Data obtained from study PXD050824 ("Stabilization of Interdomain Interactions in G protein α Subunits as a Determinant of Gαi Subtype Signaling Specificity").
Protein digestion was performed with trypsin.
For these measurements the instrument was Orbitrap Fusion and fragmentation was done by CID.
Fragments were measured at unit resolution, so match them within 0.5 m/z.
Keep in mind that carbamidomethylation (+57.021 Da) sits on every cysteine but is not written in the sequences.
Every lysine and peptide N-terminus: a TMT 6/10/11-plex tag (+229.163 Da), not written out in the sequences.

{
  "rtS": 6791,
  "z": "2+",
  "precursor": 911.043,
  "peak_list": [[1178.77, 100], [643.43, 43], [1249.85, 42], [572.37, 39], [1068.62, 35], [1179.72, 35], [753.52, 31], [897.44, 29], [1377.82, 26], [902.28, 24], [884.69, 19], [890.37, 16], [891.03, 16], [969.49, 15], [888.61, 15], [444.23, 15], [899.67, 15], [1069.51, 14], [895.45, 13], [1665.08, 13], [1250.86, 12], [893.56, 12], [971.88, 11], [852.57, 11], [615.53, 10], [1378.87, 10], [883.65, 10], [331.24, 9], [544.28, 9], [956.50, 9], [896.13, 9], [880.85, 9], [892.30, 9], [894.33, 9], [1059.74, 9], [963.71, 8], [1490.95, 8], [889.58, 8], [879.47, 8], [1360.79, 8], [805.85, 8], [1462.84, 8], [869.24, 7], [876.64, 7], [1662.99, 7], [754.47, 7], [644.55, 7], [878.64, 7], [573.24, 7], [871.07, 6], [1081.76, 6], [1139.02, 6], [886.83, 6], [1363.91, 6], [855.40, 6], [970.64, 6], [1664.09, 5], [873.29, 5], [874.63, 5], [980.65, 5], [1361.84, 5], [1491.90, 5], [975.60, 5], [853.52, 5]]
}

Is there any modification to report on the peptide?
No modification to report.

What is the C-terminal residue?
That is arginine (R).

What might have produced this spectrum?
TIQAPTQVPVVVSPR 99%

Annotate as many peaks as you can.
331.24 (b1), 444.23 (b2), 544.28 (a3), 572.37 (b3), 573.24 (b3 isotope), 615.53 (a4), 643.43 (b4), 644.55 (b4 isotope), 753.52 (y7), 754.47 (y7 isotope), 852.57 (y8), 853.52 (y8 isotope), 902.28 (precursor-H2O^2+), 969.49 (b7), 970.64 (b7 isotope), 980.65 (y9), 1068.62 (b8), 1069.51 (b8 isotope), 1081.76 (y10), 1178.77 (y11), 1179.72 (y11 isotope), 1249.85 (y12), 1250.86 (y12 isotope), 1360.79 (y13-NH3), 1361.84 (y13-NH3 isotope), 1363.91 (b11), 1377.82 (y13), 1378.87 (y13 isotope), 1462.84 (b12), 1490.95 (y14), 1491.90 (y14 isotope)

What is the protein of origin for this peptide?
ETS-related transcription factor Elf-1 (ELF1, P32519), residues 420 to 434.

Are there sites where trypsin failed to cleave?
There are none.

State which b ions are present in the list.
b1, b2, b3, b4, b7, b8, b11 and b12.